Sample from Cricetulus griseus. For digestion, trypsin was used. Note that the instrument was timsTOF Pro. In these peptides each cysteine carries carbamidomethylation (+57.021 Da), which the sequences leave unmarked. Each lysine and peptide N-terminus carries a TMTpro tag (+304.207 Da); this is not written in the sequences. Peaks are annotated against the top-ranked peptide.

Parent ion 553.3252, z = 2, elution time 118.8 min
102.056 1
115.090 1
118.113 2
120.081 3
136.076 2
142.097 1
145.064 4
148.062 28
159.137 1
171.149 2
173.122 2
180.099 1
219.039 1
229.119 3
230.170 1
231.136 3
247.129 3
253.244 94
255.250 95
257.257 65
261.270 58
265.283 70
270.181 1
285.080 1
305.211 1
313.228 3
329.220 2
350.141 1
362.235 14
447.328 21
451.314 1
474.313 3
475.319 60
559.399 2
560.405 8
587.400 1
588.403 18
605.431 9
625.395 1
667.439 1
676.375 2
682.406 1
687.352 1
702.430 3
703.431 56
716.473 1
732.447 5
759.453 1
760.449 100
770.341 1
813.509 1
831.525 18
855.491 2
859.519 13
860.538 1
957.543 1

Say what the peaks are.
148.062 y1+, 247.129 y2+, 362.235 b1+, 475.319 b2+, 588.403 b3+, 703.431 b4+, 760.449 b5+, 859.519 b6+, 229.119 y2-H2O+, 447.328 a2+, 560.405 a3+, 831.525 a6+, 102.056 immonium E

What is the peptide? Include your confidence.
GLIDGVVE
Est. probability: 99%